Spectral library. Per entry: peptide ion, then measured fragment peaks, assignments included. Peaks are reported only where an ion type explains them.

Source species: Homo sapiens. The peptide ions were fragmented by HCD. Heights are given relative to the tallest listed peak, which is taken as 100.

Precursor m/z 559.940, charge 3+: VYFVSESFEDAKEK
- [120.081,24.8] imm(F)
- [129.102,4.5] y1-H2O
- [136.076,100.0] imm(Y)
- [147.113,2.6] y1
- [189.088,3.9] int SE-CO
- [217.082,2.1] int SE
- [219.150,28.8] int FV-CO
- [235.145,82.3] a2
- [247.145,14.2] int FV
- [258.146,2.2] y2-H2O
- [263.140,32.2] b2
- [276.155,2.4] y2
- [283.146,8.2] int YF-CO
- [311.140,5.2] int YF
- [404.254,2.0] y3
- [410.206,4.0] b3
- [475.292,7.3] y4
- [585.271,9.0] y10++
- [590.314,5.4] y5
- [634.805,5.2] y11++
- [708.337,14.4] y12++
- [708.841,17.4] y12++ isotope
- [719.366,5.4] y6
- [866.427,5.7] y7
- [953.466,10.9] y8
- [1082.510,3.8] y9
- [1169.524,16.6] y10
Confidence: 0.99

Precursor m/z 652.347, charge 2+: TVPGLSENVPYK
- [127.087,14.6] int PG-CO
- [129.102,100.0] y1-H2O
- [130.086,16.2] y1-NH3
- [136.076,48.1] imm(Y)
- [147.112,36.7] y1
- [155.081,48.7] int PG
- [169.133,14.9] int VP-CO
- [173.128,61.2] a2
- [186.123,12.7] int NV-CO
- [197.128,10.6] int VP
- [201.123,35.4] b2
- [214.118,11.0] int NV
- [217.082,9.4] int SE
- [261.125,19.1] int PY
- [268.165,15.3] int PGL
- [407.228,46.3] y3
- [552.289,56.5] y10++
- [836.416,28.2] y7
- [949.493,12.4] y8
- [1006.520,30.0] y9
- [1103.567,16.1] y10
Confidence: 0.99

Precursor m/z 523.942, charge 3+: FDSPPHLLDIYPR
- [120.081,99.2] imm(F)
- [136.076,8.1] imm(Y)
- [199.181,20.5] int LL-CO
- [227.177,9.5] int LL
- [235.108,40.7] a2
- [263.103,58.0] b2
- [272.174,9.5] y2
- [435.236,10.9] y3
- [548.320,18.5] y4
- [562.317,24.7] y9++
- [610.845,64.7] y10++
- [645.359,12.0] y11-H2O++
- [654.361,100.0] y11++
- [663.348,23.1] y5
- [702.867,13.9] y12-H2O++
- [711.875,38.8] y12++
- [776.433,18.7] y6
- [889.517,13.3] y7
- [1123.627,20.4] y9
Confidence: 0.99